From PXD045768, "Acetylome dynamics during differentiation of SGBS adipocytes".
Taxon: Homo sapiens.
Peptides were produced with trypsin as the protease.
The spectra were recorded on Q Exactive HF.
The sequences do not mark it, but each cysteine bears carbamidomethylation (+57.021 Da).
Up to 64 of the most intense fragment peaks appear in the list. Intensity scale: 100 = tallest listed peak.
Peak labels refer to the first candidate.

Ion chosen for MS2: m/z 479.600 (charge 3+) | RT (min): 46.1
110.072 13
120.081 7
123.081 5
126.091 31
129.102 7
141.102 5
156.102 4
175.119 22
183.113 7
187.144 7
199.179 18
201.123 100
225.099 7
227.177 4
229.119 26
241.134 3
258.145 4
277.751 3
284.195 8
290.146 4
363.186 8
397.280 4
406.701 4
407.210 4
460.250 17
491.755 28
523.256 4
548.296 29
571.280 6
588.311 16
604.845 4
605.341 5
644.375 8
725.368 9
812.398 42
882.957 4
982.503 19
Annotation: a2 201.12 | y7 812.40 | imm. K(ac)-NH3 126.09 | y9++ 548.30 | y8++ 491.76 | b2 229.12 | y1 175.12 | y8 982.50 | internal-LI-CO 199.18 | y4 460.25 | y5 588.31 | imm. H 110.07 | y6 725.37 | internal-IK(+42.01) 284.20 | y6++ 363.19 | internal-SH 225.10 | y5-NH3 571.28 | y10++ iso1 605.34 | y10++ 604.85 | internal-IIK(+42.01) 397.28 | y2 290.15 | internal-LI 227.18 | internal-K(+42.01)S 258.15 | y7++ 406.70
Peptide call: DLIIK(+42.01)SHQGLDR [high, 99%]
Matched intensity: 86%
Cleavages seen: 9 of 11
Protein's organism: Homo sapiens
Measured neutral mass: 1435.778 Da
Specificity: one end was not made by the enzyme